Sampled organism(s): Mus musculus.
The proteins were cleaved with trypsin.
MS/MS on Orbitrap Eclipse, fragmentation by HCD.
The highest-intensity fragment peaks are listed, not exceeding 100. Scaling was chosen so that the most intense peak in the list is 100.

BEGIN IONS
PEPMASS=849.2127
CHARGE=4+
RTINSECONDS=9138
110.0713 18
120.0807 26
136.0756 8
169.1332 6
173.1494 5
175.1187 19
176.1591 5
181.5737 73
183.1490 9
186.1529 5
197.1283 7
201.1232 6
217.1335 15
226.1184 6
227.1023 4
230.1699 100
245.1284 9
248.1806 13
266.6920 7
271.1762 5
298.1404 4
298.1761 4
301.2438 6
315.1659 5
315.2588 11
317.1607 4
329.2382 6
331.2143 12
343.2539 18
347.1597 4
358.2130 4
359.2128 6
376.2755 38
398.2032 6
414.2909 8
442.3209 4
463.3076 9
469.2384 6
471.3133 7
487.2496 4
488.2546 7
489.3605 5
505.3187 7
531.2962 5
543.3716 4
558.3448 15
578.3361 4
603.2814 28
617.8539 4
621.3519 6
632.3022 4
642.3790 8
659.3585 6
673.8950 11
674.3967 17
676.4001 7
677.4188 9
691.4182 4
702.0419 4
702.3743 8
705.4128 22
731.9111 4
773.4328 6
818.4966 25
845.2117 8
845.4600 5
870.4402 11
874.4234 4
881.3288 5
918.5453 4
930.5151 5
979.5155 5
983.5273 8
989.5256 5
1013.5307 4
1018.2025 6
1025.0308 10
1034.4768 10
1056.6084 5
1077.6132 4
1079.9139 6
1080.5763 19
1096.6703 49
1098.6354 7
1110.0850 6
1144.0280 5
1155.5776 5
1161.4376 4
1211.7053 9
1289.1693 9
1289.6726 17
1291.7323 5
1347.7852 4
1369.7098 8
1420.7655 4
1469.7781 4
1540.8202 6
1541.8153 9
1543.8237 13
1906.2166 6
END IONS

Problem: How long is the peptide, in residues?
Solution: Residue count: 26.

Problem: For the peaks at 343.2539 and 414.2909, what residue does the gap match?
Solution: Observed difference: 71.0370. Matching residue: alanine (A). Residue mass: 71.0371.

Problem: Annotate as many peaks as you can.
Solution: 376.2755 is y1 | 266.6920 is y2^2 | 331.2143 is y3^2 | 1077.6132 is y7 | 673.8950 is y10^2 | 930.5151 is y14^2 | 702.0419 is y16^3 | 343.2539 is b1 | 414.2909 is b2 | 471.3133 is b3 | 558.3448 is b4 | 705.4128 is b5 | 818.4966 is b6 | 773.4328 is y4-NH3 | 979.5155 is y15-NH3^2 | 315.2588 is a1 | 677.4188 is a5 | 358.2130 is internal-FLP | 120.0807 is imm. F | 230.1699 is whole tag | 674.3967 is y10^2 13C | 702.3743 is y16^3 13C

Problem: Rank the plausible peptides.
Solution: (tmt)-IAGSFLPFLDEDRLEDLGVSSLEERK(tmt)
Posterior probability: 99%